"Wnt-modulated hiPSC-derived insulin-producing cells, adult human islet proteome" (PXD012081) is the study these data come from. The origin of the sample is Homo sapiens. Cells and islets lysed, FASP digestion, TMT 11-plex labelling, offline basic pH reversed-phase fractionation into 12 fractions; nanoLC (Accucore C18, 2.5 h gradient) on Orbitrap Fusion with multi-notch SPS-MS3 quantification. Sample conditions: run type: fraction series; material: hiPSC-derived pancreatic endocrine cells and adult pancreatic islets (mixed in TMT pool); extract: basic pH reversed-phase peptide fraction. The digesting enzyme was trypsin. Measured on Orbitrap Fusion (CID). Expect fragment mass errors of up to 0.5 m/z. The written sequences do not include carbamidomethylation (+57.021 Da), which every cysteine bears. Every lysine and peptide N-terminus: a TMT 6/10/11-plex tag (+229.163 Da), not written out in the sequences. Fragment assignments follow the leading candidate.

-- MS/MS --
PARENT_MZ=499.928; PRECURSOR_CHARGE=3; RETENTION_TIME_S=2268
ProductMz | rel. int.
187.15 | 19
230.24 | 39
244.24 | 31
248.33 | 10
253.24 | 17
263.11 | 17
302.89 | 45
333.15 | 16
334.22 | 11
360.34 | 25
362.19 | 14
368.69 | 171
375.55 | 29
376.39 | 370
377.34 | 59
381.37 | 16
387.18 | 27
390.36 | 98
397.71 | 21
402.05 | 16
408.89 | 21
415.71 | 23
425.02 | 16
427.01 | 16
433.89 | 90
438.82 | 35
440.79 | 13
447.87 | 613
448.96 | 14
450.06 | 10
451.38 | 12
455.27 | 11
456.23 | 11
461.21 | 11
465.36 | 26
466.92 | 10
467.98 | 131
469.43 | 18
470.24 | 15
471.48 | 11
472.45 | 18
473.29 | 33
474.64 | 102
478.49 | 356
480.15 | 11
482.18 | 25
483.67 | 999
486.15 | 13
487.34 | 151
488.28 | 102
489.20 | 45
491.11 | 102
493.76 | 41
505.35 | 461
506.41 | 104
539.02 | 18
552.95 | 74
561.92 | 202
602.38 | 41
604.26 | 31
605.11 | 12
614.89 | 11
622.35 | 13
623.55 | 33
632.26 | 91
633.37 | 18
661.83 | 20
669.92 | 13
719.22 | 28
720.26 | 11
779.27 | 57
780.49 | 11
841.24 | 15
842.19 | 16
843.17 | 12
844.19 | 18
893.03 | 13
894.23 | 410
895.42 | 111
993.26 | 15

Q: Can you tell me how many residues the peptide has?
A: Residue count: 8.

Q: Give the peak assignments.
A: y1 = 376.39, y2 = 505.35, y3++ = 302.89, y4 = 719.22, y4++ = 360.34, y5++ = 433.89, b3 = 632.26, b4 = 779.27, b5 = 894.23, b5++ = 447.87, b7++ = 561.92, y2-H2O = 487.34, b5-H2O++ = 438.82, b7-H2O++ = 552.95, b4++ or b1 = 390.36, y1 M+1 = 377.34, y2 M+1 = 506.41, b3 M+1 = 633.37, y4 M+1 = 720.26, b5 M+1 = 895.42

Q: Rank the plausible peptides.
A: CLEM[Oxidation]DVEK
Confidence: 99%
Alternatives: none found

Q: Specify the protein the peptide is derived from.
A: Serine/threonine-protein kinase PAK 1 (PAK1, Q13153), residues 501 to 508 (shared; other genes: 1).

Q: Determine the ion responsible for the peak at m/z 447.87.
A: It is b5++ at m/z 447.87: the first 5 residues (CLEMD), charge 2+.

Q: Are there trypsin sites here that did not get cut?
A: No missed cleavages.